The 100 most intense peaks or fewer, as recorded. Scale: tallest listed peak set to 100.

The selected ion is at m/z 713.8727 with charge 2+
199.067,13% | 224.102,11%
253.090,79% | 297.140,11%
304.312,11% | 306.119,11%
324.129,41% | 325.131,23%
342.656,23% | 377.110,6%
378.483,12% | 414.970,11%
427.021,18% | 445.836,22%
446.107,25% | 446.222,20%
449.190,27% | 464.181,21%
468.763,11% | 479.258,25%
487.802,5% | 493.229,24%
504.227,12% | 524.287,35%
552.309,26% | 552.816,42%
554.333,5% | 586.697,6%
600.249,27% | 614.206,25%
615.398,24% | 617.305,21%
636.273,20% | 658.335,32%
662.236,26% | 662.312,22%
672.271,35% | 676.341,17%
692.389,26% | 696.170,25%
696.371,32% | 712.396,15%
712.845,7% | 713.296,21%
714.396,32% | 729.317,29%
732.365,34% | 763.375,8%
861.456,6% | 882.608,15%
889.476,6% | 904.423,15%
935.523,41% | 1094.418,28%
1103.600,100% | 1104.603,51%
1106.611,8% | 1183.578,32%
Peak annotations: 253.090 -> b2+; 306.119 -> b3-H2O+; 324.129 -> b3+; 479.258 -> internal PAPAAA; 552.309 -> y13++; 554.333 -> y6+; 935.523 -> y11+; 1103.600 -> y13+; 1104.603 -> y13+ isotope; 1183.578 -> b14+
ID: DHAPAPAAAAPAAAPK (0.90)
PTMs: none
Chemical formula: C63H99N19O19
Monoisotopic mass: 1425.7365 Da
Precursor mass error: -3.9 ppm
Intensity explained: 30%
Backbone bonds with an ion: 5 of 15
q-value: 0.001
Protein: Ribosomal protein L19 (CFC21_021776, A0A9R1EAN8)
Residues: 187-202
Precursor neutral mass: 1425.731 Da
Residues whose order the peaks leave open: D1-H2, P4-A5, P6-A10, P11-A14, P15-K16

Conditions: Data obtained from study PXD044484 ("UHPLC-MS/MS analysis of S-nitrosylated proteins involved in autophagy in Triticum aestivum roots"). The sample material stems from Triticum aestivum. The study examines protein S-nitrosylation in wheat roots during induced autophagy. Roots were incubated in water (control), antimycin A, potassium nitrite or S-nitrosoglutathione, and gel bands reacting with anti-S-nitrosocysteine antibodies were cut and identified by bottom-up proteomics. Recorded for this sample: strain: Kazanskaya Yubileinaya; material: root tips; extract: water-soluble proteins, in-gel trypsin digest of excised gel band. Proteins were digested with trypsin. Instrument: timsTOF Pro 2.